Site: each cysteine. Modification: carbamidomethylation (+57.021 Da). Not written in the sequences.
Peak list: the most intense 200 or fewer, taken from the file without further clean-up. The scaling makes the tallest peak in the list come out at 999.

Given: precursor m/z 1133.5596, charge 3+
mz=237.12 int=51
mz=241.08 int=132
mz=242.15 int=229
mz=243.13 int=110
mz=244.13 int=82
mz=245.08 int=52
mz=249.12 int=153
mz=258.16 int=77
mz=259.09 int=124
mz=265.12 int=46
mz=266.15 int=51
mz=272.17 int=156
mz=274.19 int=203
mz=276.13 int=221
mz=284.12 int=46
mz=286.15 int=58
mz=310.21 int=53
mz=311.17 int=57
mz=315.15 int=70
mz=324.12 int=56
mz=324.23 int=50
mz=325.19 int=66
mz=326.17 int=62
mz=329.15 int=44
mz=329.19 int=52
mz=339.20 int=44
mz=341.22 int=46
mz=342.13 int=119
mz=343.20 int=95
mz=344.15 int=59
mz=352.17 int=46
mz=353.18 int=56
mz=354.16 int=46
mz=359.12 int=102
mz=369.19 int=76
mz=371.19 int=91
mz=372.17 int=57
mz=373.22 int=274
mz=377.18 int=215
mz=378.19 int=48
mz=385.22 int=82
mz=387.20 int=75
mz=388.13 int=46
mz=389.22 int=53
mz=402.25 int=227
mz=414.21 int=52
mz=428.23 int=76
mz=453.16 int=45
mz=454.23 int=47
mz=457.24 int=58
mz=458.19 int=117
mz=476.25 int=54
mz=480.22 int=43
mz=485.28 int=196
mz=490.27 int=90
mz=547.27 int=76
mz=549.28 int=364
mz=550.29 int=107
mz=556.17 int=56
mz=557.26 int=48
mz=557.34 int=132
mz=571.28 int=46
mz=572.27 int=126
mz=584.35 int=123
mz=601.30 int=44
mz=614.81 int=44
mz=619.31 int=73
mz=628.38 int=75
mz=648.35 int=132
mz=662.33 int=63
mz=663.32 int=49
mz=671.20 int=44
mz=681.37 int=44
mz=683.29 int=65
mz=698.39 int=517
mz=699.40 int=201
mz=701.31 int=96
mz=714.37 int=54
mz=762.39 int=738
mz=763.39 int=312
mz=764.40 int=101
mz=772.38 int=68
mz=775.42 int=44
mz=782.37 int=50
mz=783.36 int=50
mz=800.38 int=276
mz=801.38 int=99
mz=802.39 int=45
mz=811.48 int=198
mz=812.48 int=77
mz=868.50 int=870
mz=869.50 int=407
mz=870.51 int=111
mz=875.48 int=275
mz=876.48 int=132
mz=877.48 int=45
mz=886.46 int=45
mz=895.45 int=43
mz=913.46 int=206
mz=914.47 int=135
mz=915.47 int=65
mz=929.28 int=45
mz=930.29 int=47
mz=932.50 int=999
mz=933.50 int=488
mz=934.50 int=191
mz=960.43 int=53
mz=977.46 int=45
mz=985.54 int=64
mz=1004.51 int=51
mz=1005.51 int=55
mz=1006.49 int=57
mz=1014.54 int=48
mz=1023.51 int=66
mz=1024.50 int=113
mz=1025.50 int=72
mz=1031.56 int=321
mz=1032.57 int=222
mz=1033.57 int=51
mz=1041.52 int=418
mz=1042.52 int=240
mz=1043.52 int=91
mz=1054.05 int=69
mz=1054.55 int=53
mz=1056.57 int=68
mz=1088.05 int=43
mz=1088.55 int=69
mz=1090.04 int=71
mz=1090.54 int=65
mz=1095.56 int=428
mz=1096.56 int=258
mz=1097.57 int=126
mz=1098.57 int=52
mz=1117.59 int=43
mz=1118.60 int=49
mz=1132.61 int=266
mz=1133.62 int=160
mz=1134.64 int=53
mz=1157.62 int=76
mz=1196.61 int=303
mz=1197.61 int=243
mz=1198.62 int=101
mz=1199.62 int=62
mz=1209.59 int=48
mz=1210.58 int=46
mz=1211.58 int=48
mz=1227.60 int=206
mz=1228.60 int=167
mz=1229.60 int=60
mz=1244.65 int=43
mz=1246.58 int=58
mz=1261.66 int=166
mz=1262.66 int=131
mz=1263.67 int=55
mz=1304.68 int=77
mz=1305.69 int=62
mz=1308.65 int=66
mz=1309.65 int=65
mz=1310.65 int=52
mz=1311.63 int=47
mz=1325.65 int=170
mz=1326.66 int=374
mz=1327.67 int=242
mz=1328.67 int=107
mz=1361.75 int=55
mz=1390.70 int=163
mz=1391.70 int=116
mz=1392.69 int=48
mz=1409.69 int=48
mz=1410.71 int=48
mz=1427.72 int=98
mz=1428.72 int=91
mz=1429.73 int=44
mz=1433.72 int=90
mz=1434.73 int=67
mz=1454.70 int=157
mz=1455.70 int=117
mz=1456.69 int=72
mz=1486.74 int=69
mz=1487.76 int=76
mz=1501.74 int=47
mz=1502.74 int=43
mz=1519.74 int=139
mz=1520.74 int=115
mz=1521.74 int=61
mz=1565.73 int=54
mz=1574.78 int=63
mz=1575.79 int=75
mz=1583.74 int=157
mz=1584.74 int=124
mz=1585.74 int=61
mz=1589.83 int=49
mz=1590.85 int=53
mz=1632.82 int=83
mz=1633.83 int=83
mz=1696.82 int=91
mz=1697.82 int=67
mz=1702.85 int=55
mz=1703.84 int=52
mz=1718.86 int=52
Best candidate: DKVNDEVLQWVTFQLEEETYGINVM[Oxidation]QVR [99%]
Calculated monoisotopic mass: 3397.6500 Da | Backbone bonds with an ion: 25 of 27 | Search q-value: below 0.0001 | Residues the ladder does not order: D1-K2, V27-R28
Peak assignments: 237.12 TY-CO internal, 241.08 EE-H2O internal, 242.15 LQ internal, 243.13 LE internal, 244.13 b2+, 245.08 DE internal, 249.12 TF internal, 258.16 WV-CO internal, 259.09 EE internal, 265.12 TY internal, 274.19 y2+, 276.13 FQ internal, 286.15 WV internal, 315.15 QW internal, 325.19 b3-H2O+, 326.17 b3-NH3+, 329.15 VND internal, 341.22 VLQ internal, 343.20 b3+, 344.15 DEV internal, 353.18 QLE-H2O internal, 354.16 LEE-H2O internal, 359.12 NDE internal, 369.19 WVT-H2O internal, 371.19 QLE internal, 372.17 LEE internal, 377.18 TFQ internal, 378.19 TFQ internal M+1, 385.22 y3-NH3+, 387.20 WVT internal, 388.13 EEE internal, 389.22 FQL internal, 402.25 y3+, 414.21 QWV internal, 428.23 LQW internal, 457.24 b4+, 458.19 VNDE internal, 476.25 VTFQ internal, 485.28 y4-CH4SO+, 490.27 TFQL internal, 549.28 y4+, 550.29 y4+ M+1, 572.27 b5+, 584.35 y5-CH4SO+, 648.35 y5+, 683.29 b6-H2O+, 698.39 y6-CH4SO+, 699.40 y6-CH4SO+ M+1, 701.31 b6+, 714.37 b12++, 762.39 y6+, 763.39 y6+ M+1, 764.40 y6+ M+2, 772.38 a7+, 782.37 b7-H2O+, 783.36 b7-NH3+, 800.38 b7+, 801.38 b7+ M+1, 802.39 b7+ M+2, 811.48 y7-CH4SO+, 812.48 y7-CH4SO+ M+1, 868.50 y8-CH4SO+, 869.50 y8-CH4SO+ M+1, 870.51 y8-CH4SO+ M+2, 875.48 y7+, 876.48 y7+ M+1, 877.48 y7+ M+2, 895.45 b8-H2O+, 913.46 b8+, 914.47 b8+ M+1, 915.47 b8+ M+2, 932.50 y8+, 933.50 y8+ M+1, 934.50 y8+ M+2, 1023.51 b9-H2O+, 1024.50 b9-NH3+, 1025.50 b9-NH3+ M+1, 1031.56 y9-CH4SO+, 1032.57 y9-CH4SO+ M+1, 1033.57 y9-CH4SO+ M+2, 1041.52 b9+, 1042.52 b9+ M+1, 1043.52 b9+ M+2, 1095.56 y9+, 1096.56 y9+ M+1, 1097.57 y9+ M+2, 1098.57 y9+ M+3, 1132.61 y10-CH4SO+, 1133.62 y10-CH4SO+ M+1, 1196.61 y10+, 1197.61 y10+ M+1, 1198.62 y10+ M+2, 1199.62 y10+ M+3, 1209.59 b10-H2O+, 1227.60 b10+, 1228.60 b10+ M+1, 1229.60 b10+ M+2, 1261.66 y11-CH4SO+, 1262.66 y11-CH4SO+ M+1, 1263.67 y11-CH4SO+ M+2, 1308.65 b11-H2O+, 1309.65 b11-H2O+ M+1, 1310.65 b11-H2O+ M+2, 1325.65 y11+, 1326.66 b11+, 1327.67 b11+ M+1, 1328.67 b11+ M+2, 1390.70 y12-CH4SO+, 1391.70 y12-CH4SO+ M+1, 1392.69 y12-CH4SO+ M+2, 1409.69 b12-H2O+, 1410.71 b12-H2O+ M+1, 1427.72 b12+, 1428.72 b12+ M+1, 1429.73 b12+ M+2, 1454.70 y12+, 1455.70 y12+ M+1, 1456.69 y12+ M+2, 1519.74 y25-H2O++, 1565.73 y13-H2O+, 1574.78 b13+, 1575.79 b13+ M+1, 1583.74 y13+, 1584.74 y13+ M+1, 1585.74 y13+ M+2, 1632.82 y14-CH4SO+, 1633.83 y14-CH4SO+ M+1, 1696.82 y14+, 1697.82 y14+ M+1, 1702.85 b14+

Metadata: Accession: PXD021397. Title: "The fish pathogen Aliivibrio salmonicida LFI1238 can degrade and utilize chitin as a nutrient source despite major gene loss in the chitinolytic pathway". The biological source of the sample is Aliivibrio salmonicida LFI1238. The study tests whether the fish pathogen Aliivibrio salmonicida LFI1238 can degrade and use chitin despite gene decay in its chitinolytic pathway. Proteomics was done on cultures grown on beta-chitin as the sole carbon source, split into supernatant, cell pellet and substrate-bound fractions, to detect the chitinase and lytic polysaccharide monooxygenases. Conditions of this sample: strain: LFI1238; medium: minimal medium with 1% beta-chitin as sole carbon source; time: mid-exponential phase. The sample was digested using trypsin. Instrument used: Q Exactive. Fragmentation used: HCD.